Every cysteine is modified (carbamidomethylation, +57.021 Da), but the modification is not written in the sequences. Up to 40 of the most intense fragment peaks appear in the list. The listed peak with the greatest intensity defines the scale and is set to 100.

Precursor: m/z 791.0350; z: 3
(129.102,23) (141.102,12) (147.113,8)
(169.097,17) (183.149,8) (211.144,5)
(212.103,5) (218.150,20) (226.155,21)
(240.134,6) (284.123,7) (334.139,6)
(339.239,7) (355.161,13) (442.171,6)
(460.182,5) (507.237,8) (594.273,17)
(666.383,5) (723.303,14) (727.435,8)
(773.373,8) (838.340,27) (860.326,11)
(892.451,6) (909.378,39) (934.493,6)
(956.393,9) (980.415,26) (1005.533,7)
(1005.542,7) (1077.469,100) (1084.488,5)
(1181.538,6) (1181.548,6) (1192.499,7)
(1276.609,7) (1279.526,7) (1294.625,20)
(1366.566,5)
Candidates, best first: {"LPKPTEGPNASSDPAADESSSDAK": 0.99}
Modified residues: none
Molecular formula: C97H155N27O42
Calculated monoisotopic mass: 2370.0823 Da
Share of listed intensity explained: 82%
Precursor neutral mass: 2370.083 Da
Order not shown by the fragments: L1-P2, P4-E6, G7-N9, D17-E18, S20-D22
Assignments:
147.113: y1
218.150: y2
507.237: y5
594.273: y6
838.340: y8
909.378: y9
980.415: y10
1077.469: y11
1192.499: y12
1279.526: y13
1366.566: y14
211.144: b2
339.239: b3
666.383: b6
934.493: b9
1005.533: b10
1294.625: b13
129.102: y1-H2O
1276.609: b13-H2O
183.149: a2
141.102: internal PA-CO
169.097: internal PA
212.103: internal PN
226.155: internal PK
240.134: internal PAA
284.123: internal EGP
355.161: internal DPAA

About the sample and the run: Organisms in this study: Spodoptera frugiperda and Trichoplusia ni. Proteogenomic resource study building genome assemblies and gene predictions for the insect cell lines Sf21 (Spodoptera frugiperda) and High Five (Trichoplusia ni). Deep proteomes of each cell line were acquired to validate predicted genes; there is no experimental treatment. Sample details: strain: Sf21; material: cells; extract: tryptic peptides, high pH reversed-phase prefractionated; method: MaxQuant Andromeda peak list, HCD FTMS. Proteins were subjected to digestion with trypsin. Where isotope peaks gave a fragment's charge, it was converted to its singly charged m/z.